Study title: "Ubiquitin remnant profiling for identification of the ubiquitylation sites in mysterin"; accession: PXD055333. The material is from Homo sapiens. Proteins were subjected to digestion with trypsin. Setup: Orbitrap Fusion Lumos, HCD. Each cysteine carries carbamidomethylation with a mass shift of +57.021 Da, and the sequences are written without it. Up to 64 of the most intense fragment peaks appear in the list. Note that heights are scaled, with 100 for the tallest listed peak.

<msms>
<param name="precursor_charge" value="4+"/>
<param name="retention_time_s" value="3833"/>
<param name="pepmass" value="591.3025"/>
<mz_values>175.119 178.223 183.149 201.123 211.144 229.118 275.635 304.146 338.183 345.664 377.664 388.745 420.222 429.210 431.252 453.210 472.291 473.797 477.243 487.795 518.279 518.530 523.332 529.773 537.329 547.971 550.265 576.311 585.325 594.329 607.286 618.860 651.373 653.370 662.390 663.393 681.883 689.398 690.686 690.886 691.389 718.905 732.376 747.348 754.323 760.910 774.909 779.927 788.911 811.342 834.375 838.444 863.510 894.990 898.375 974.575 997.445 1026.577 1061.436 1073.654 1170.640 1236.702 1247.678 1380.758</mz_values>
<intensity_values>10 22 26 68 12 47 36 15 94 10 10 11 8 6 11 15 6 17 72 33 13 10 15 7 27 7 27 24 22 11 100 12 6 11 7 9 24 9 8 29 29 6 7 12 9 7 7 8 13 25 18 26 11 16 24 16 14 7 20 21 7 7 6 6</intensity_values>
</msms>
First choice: VEPITK[+114.0429]HIGLVYSGM[+15.9949]GPDYR
Estimated confidence: secure
Lower-ranked matches: none in contention
Elemental formula: C105H164N28O32S
Monoisotopic mass: 2361.1787 Da
Mass error: +0.9 ppm
Cleavages seen: 10 of 19
Organism: Homo sapiens
Precursor neutral mass: 2361.181 Da
Order not shown by the fragments: V1-E2, P3-V11
Assigned peaks:
- 175.119: y1
- 338.183: y2
- 453.210: y3
- 550.265: y4
- 275.635: y4 2+
- 607.286: y5
- 304.146: y5 2+
- 754.323: y6
- 377.664: y6 2+
- 811.342: y7
- 898.375: y8
- 1061.436: y9
- 229.118: b2
- 345.664: y6-CH4SO 2+
- 747.348: y7-CH4SO
- 834.375: y8-CH4SO
- 997.445: y9-CH4SO
- 201.123: a2
- 183.149: internal PI-CO
- 211.144: internal PI
- 691.389: internal PITK[+114.0429]H